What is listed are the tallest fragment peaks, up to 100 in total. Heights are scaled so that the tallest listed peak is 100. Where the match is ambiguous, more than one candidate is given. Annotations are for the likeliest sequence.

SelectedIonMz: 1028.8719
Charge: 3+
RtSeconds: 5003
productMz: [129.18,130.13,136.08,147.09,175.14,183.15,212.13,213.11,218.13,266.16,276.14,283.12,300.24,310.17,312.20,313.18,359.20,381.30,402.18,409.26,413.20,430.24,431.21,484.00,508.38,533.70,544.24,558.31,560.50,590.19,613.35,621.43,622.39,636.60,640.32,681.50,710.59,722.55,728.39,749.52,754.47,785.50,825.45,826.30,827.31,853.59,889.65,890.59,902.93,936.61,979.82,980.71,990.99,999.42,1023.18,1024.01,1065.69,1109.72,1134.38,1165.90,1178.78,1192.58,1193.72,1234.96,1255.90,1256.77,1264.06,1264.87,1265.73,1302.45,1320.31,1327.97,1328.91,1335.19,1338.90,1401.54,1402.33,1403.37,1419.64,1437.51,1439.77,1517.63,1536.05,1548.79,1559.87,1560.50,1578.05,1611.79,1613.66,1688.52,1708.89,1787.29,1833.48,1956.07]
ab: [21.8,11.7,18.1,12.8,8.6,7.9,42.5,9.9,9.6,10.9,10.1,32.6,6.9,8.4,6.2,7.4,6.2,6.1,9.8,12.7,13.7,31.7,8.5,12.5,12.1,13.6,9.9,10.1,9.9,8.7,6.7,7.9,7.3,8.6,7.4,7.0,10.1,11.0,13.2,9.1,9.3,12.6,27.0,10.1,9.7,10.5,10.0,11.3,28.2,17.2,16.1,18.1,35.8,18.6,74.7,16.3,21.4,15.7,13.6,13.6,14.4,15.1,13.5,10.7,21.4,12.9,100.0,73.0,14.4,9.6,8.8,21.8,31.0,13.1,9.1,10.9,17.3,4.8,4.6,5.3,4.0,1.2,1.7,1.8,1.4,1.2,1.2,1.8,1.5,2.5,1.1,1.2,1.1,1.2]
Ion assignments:
| m/z | ion |
|---|---|
| 147.09 | y1 +K |
| 218.13 | y2 +A |
| 1192.58 | y10 |
| 1419.64 | y12 +NL |
| 710.59 | y12++ |
| 825.45 | y14++ +DD |
| 889.65 | y16++ +AG |
| 636.60 | y17+++ +Q[+0.9840] |
| 1109.72 | y20++ +VVI |
| 1264.06 | y23++ +PVL |
| 1437.51 | y26++ +AFK |
| 990.99 | y27+++ +P |
| 212.13 | b2 +NP |
| 283.12 | b3 +A |
| 430.24 | b4 +F |
| 558.31 | b5 +K |
| 754.47 | b7 +PV |
| 484.00 | b9++ +LV |
| 1065.69 | b10 +V |
| 533.70 | b10++ |
| 1178.78 | b11 +I |
| 590.19 | b11++ |
| 890.59 | b17++ |
| 1134.38 | b21++ |
| 129.18 | y1-H2O |
| 313.18 | y3-H2O |
| 266.16 | b3-NH3 |
| 413.20 | b4-NH3 |
| 1023.18 | precursor-H2O+++ |
| 431.21 | b4 isotope |
| 1193.72 | y10 isotope |
Leading candidate: NPAFKPVLVVIQ[+0.9840]AGDDNLMKDMNQNLAK (confidence 60%); NPAFKPVLVVIQAGDDNLMKDMNQNLAK selected as M+1 (confidence 35%)
Deamidation and a 13C precursor both add about 1 Da.
Protein match: Monofunctional C1-tetrahydrofolate synthase, mitochondrial (Mthfd1l, Q3V3R1); Position in protein: 92-119; Species: Mus musculus

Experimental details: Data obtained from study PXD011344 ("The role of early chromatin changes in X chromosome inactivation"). The sample material stems from Mus musculus. The sample: strain: TX1072 female embryonic stem cell line or derived clone; material: embryonic stem cell nuclear extract; extract: anti-FLAG immunoprecipitation, on-bead digest. The digest was prepared with trypsin. Fragmentation by HCD; spectra measured on Orbitrap Fusion. Fragment m/z values are accurate only to about 0.5.